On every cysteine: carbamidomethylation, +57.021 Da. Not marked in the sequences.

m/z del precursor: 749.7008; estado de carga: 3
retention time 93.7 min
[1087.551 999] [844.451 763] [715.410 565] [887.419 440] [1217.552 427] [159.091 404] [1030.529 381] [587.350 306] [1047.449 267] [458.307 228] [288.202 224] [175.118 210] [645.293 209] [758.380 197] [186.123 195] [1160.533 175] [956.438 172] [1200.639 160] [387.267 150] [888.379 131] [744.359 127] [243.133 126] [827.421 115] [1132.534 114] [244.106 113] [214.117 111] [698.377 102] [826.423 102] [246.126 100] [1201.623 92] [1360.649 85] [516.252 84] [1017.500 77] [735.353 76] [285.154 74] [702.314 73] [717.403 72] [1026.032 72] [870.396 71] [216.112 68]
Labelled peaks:
- 1087.551: y9
- 844.451: y7
- 715.410: y6
- 887.419: b8
- 1217.552: b11
- 159.091: imm(W)
- 1030.529: y8
- 587.350: y5
- 1047.449: b9
- 458.307: y4
- 288.202: y2
- 175.118: y1
- 645.293: b6
- 758.380: b7
- 1160.533: b10
- 1200.639: y10
- 387.267: y3
- 243.133: EL internal
- 827.421: y7-NH3
- 1132.534: a10
- 244.106: GW internal
- 698.377: y6-NH3
- 516.252: b5
- 702.314: b12^2
- 870.396: b8-NH3
- 216.112: GW-CO internal
Best candidate: SNRGTELECLGWEQEAVLR 99%
Modified residues: only the fixed ones
Molecular formula: C94H151N29O33S
Error: +2.5 ppm
Matched intensity: 82%
Backbone bonds with an ion: 14 of 18
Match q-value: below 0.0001
Species: Bacillus atrophaeus
Observed mass: 2246.081 Da

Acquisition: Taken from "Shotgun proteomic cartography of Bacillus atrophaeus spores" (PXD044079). Material from Bacillus atrophaeus ATCC 9372 was analysed. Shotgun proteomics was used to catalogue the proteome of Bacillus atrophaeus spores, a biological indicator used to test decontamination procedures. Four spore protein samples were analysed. Experimental condition: strain: ATCC 9372; material: spores; extract: SDS-PAGE single band, trypsin digest. Proteins were digested with trypsin. MS instrument: Q Exactive HF.